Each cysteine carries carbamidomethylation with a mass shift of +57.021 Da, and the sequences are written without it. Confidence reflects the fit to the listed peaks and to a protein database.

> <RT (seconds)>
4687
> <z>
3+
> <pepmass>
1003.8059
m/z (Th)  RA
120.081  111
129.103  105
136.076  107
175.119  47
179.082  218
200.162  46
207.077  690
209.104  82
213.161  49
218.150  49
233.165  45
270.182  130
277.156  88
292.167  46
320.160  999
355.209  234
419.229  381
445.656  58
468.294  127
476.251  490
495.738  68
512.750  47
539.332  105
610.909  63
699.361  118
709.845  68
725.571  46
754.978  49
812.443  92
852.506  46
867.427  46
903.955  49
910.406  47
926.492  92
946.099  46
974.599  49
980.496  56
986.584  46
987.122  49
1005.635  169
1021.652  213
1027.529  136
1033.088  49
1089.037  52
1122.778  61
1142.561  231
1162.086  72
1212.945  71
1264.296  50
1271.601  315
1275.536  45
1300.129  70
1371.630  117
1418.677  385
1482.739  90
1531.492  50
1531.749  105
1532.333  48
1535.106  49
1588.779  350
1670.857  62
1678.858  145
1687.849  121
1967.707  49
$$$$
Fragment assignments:
120.081 immonium F
129.103 y1-H2O
136.076 immonium Y
218.150 y2
270.182 int(LVG)
355.209 y3
468.294 y4
539.332 y5
699.361 y6
709.845 y12^2
812.443 y7
926.492 y8
1027.529 y9
1142.561 y10
1271.601 y11
1418.677 y12
1531.749 y13
1588.779 y14
1687.849 y15
Suggested sequence: (+42.01)-MALQEACEAYLVGLFEDTNLCAIHAK (firm)
PTMs: acetylation on the N-terminus; Formula: C131H205N33O42S3; Monoisotopic mass: 3008.4082 Da; Matched intensity: 36%; Bonds covered: 14 of 25; Taxon: Homo sapiens

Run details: Taxon: Homo sapiens. Conditions of this sample: clinical group: histologically normal; time: adult; material: natural killer cells; extract: basic reversed-phase peptide fractionation; method: basic reversed-phase fractionation, LTQ Orbitrap Elite; fraction: 14. How were the ions fragmented? By HCD.